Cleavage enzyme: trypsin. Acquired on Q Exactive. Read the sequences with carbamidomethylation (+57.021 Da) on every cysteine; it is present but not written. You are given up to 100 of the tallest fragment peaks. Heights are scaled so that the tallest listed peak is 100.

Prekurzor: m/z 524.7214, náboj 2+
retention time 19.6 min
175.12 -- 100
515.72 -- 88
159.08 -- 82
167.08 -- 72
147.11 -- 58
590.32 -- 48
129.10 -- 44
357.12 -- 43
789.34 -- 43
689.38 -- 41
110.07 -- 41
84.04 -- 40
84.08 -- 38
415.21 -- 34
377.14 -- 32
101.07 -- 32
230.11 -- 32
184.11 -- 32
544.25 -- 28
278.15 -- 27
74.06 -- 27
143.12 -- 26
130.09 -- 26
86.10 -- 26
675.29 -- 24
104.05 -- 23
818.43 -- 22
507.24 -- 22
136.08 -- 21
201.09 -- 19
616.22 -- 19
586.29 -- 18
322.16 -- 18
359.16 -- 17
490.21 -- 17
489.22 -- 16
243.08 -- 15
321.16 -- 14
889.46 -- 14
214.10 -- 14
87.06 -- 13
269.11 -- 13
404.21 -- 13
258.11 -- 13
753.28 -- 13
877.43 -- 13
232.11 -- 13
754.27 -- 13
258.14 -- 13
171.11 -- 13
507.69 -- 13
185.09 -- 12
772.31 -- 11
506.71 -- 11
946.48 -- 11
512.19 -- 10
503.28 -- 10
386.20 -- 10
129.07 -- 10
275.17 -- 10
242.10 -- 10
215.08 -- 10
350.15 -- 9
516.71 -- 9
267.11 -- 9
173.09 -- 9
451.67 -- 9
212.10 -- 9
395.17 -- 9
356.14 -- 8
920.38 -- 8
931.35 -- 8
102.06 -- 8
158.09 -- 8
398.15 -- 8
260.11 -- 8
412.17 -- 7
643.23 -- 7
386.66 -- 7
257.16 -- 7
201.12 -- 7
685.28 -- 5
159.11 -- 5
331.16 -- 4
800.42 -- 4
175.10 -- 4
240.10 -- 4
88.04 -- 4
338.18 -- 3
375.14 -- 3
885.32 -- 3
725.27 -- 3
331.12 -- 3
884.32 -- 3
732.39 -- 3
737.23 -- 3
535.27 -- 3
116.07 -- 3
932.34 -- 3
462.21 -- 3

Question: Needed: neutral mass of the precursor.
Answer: 1047.428 Da, which is the difference m/z − 1.00728 multiplied by 2.

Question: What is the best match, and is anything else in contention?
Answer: QMNMEHMK
Conf.: high, 99%

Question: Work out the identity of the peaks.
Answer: {"147.11": "y1+", "278.15": "y2+", "415.21": "y3+", "544.25": "y4+", "675.29": "y5+", "789.34": "y6+", "395.17": "y6++", "920.38": "y7+", "260.11": "b2+", "451.67": "b7++", "129.10": "y1-H2O+", "130.09": "y1-NH3+", "772.31": "y6-NH3+", "386.66": "y6-NH3++", "242.10": "b2-H2O+", "243.08": "b2-NH3+", "356.14": "b3-H2O+", "357.12": "b3-NH3+", "616.22": "b5-H2O+", "753.28": "b6-H2O+", "754.27": "b6-NH3+", "377.14": "b6-H2O++", "884.32": "b7-H2O+", "101.07": "a1+", "232.11": "a2+", "515.72": "precursor-H2O++", "398.15": "MEH internal", "512.19": "NMEH internal", "84.04": "Imm-E-H2O", "84.08": "Imm-K-NH3", "87.06": "Imm-N", "102.06": "Imm-E", "104.05": "Imm-M", "110.07": "Imm-H"}